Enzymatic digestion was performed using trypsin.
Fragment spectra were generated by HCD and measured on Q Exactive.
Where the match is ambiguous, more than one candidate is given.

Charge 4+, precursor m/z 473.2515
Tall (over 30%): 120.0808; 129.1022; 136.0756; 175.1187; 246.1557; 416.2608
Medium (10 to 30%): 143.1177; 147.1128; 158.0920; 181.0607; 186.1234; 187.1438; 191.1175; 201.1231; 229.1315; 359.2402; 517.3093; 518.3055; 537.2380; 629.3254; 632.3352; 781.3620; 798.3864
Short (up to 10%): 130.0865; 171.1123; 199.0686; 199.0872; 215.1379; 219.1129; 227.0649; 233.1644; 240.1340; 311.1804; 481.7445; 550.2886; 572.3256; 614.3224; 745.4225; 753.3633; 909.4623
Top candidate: EDGPRPFKAFLDTGLAR
Est. probability: 90%
Theoretical neutral mass: 1888.9795 Da
Precursor mass error: -1.4 ppm
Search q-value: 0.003
Observed mass: 1888.977 Da
Fragment matches:
y1: 175.1187
y2: 246.1557
y3: 359.2402
y4: 416.2608
y5: 517.3093
y6: 632.3352
y7: 745.4225
y1-NH3: 158.0920
y2-NH3: 229.1315
y6-H2O: 614.3224
b2-H2O: 227.0649
b5-H2O: 537.2380
b7-H2O: 781.3620
b8-H2O: 909.4623
internal GL-CO: 143.1177
internal GL: 171.1123
internal AF-CO: 191.1175
internal AF: 219.1129
internal GPR: 311.1804
immonium F: 120.0808